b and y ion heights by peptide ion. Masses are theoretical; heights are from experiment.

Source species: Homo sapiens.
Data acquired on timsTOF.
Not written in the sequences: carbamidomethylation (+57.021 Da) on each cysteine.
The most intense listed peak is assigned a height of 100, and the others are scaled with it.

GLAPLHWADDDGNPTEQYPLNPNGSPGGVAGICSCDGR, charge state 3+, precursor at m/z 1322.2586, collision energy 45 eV
```text
507.198 : 10 = y4
594.230 : 57 = y5
653.287 : 45 = y13(2+)
754.261 : 59 = y6
845.379 : 67 = b16(2+)
846.462 : 9 = b8
909.408 : 89 = b17(2+)
924.366 : 92 = y8
990.940 : 100 = b18(2+)
995.403 : 8 = y9
1153.030 : 57 = b21(2+)
1362.607 : 20 = b13
```

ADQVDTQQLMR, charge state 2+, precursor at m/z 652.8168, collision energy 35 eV
```text
306.159 : 51 = y2
315.130 : 26 = b3
414.198 : 10 = b4
419.243 : 26 = y3
547.302 : 46 = y4
675.361 : 33 = y5
758.332 : 22 = b7
776.408 : 28 = y6
886.390 : 19 = b8
891.435 : 100 = y7
990.504 : 25 = y8
1118.562 : 41 = y9
```

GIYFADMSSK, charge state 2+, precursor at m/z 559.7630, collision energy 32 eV
```text
321.177 : 58 = y3
452.217 : 24 = y4
567.244 : 48 = y5
638.281 : 80 = y6
785.350 : 100 = y7
948.413 : 33 = y8
```

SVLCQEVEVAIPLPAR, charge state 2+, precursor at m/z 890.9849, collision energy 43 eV
```text
300.192 : 51 = b3
343.209 : 54 = y3
460.222 : 14 = b4
553.346 : 89 = y5
588.281 : 76 = b5
666.430 : 100 = y6
717.324 : 39 = b6
737.467 : 68 = y7
816.392 : 27 = b7
836.535 : 17 = y8
945.435 : 22 = b8
965.578 : 40 = y9
1064.646 : 13 = y10
1115.540 : 16 = b10
1193.689 : 26 = y11
```

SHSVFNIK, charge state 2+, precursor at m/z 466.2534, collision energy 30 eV
```text
260.197 : 41 = y2
312.130 : 100 = b3
374.240 : 38 = y3
411.199 : 61 = b4
521.308 : 41 = y4
558.267 : 44 = b5
620.377 : 6 = y5
672.310 : 49 = b6
707.409 : 47 = y6
```

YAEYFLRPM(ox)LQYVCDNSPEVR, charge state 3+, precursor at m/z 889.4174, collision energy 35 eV
```text
500.283 : 54 = y4
587.315 : 30 = y5
674.282 : 30 = b5
787.366 : 6 = b6
796.384 : 100 = b12(2+)
845.919 : 45 = b13(2+)
976.415 : 22 = y8
996.985 : 42 = y16(2+)
1040.469 : 28 = b16(2+)
1040.520 : 20 = b8
1070.519 : 24 = y17(2+)
1075.484 : 27 = y9
1366.606 : 10 = y11
```

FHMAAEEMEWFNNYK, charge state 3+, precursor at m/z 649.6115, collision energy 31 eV
```text
285.135 : 4 = b2
310.176 : 15 = y2
344.150 : 58 = b6(2+)
416.175 : 17 = b3
436.208 : 47 = y6(2+)
487.212 : 17 = b4
538.262 : 28 = y4
558.249 : 30 = b5
566.250 : 33 = y8(2+)
685.330 : 29 = y5
687.292 : 26 = b6
816.334 : 100 = b7
871.410 : 38 = y6
947.375 : 15 = b8
1000.452 : 18 = y7
1076.418 : 41 = b9
```

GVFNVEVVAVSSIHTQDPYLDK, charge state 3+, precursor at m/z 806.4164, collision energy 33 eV
```text
418.208 : 83 = b4
517.277 : 84 = b5
635.340 : 24 = y5
646.320 : 65 = b6
745.388 : 40 = b7
750.367 : 72 = y6
787.396 : 100 = y14(2+)
836.931 : 61 = y15(2+)
886.465 : 66 = y16(2+)
950.986 : 67 = y17(2+)
979.473 : 59 = y8
1000.520 : 87 = y18(2+)
1057.542 : 30 = y19(2+)
1131.076 : 35 = y20(2+)
1229.616 : 24 = y10
```